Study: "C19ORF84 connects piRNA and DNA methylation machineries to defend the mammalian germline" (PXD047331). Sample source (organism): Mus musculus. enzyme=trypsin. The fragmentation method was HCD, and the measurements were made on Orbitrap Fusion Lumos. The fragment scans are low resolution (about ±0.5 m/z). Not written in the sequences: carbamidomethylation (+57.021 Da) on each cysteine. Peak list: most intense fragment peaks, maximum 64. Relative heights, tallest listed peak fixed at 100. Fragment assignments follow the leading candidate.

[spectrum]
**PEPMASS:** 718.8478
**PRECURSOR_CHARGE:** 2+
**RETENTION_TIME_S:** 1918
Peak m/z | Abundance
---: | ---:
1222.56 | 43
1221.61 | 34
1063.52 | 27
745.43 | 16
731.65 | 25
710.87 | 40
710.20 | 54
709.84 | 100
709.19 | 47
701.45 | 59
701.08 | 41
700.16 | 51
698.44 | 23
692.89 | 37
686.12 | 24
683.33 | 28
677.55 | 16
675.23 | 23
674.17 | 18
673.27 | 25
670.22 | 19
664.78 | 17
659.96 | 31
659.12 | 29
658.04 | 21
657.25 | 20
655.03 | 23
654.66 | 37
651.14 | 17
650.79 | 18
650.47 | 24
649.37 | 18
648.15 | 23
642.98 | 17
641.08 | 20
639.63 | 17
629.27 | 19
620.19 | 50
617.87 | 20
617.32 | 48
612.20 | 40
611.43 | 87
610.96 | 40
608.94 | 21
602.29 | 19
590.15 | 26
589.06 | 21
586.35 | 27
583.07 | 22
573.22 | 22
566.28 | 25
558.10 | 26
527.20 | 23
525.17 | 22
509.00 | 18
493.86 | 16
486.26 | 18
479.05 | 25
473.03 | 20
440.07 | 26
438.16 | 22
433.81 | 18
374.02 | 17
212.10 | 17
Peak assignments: 1063.52 y9, 583.07 y10^2, 1221.61 y11, 611.43 y11^2, 374.02 b4, 586.35 b6-H2O, 709.84 precursor-H2O^2
Sequences that fit:
* TNGTTEEQTEAKK (prob. 90%)
Monoisotopic mass: 1435.6791 Da | Error: +1.4 ppm | Bonds covered: 3 of 12 | Source protein: Cell growth-regulating nucleolar protein (Lyar, Q08288) | Protein positions: 171-183 | Neutral mass: 1435.681 Da | Residues the ladder does not order: T1-N2, T5-K13